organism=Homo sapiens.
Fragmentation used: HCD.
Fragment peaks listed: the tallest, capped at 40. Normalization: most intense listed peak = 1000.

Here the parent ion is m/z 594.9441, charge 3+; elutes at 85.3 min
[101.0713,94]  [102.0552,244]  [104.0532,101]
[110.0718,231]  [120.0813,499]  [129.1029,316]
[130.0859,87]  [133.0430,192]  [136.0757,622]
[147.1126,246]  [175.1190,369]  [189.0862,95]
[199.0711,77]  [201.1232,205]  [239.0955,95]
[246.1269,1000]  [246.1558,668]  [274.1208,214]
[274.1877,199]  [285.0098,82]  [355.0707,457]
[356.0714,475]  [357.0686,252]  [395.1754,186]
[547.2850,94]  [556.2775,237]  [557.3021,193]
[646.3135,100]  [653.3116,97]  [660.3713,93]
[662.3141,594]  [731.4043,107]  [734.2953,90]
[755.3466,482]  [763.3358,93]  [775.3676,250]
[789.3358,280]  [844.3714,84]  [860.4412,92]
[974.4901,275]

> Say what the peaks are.
y1 at 175.12, y2 at 246.16, y5 at 547.29, y6 at 660.37, y7 at 731.40, y8 at 860.44, y9 at 974.49, y10++ at 556.28, y12++ at 662.31, y14++ at 755.35, b2 at 274.12, y12-H2O++ at 653.31, a1 at 133.04, a2 at 246.13, internal-LS at 201.12, imm(E) at 102.06, imm(H) at 110.07

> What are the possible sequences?
C[Carbamidomethyl]LGEPDHNEALSVDAR
How sure: 0.99
Runners-up: nothing close